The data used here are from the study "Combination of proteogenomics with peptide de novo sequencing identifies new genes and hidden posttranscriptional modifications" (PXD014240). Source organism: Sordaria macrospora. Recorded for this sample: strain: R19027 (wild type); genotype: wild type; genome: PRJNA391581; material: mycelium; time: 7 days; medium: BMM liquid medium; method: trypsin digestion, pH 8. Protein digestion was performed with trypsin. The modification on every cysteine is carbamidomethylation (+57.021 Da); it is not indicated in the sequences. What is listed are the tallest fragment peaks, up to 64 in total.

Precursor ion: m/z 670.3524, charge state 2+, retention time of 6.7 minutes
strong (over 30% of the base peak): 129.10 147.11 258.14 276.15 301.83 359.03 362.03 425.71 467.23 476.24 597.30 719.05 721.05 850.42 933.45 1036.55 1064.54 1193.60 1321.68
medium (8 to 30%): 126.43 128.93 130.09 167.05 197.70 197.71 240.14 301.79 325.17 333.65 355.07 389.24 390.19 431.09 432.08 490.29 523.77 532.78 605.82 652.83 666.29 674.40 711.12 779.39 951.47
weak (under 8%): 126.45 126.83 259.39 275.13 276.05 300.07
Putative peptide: ERNHELATIEK [firm, 99%]
Precursor error: +0.8 ppm; Intensity explained: 63%; Protein match: Oxysterol-binding protein (SMACR_02977, A0A8S8ZZK9); Taxon: Sordaria macrospora; Neutral mass: 1338.690 Da; Residues the ladder does not order: R2-E5
Annotated peaks: [(147.11, "y1"), (276.15, "y2"), (389.24, "y3"), (490.29, "y4"), (674.40, "y6"), (605.82, "y10(2+)"), (666.29, "b5"), (333.65, "b5(2+)"), (779.39, "b6"), (390.19, "b6(2+)"), (850.42, "b7"), (425.71, "b7(2+)"), (951.47, "b8"), (476.24, "b8(2+)"), (1064.54, "b9"), (532.78, "b9(2+)"), (1193.60, "b10"), (597.30, "b10(2+)"), (129.10, "y1-H2O"), (130.09, "y1-NH3"), (258.14, "y2-H2O"), (1036.55, "y9-H2O"), (933.45, "b8-H2O"), (467.23, "b8-H2O(2+)"), (523.77, "b9-H2O(2+)")]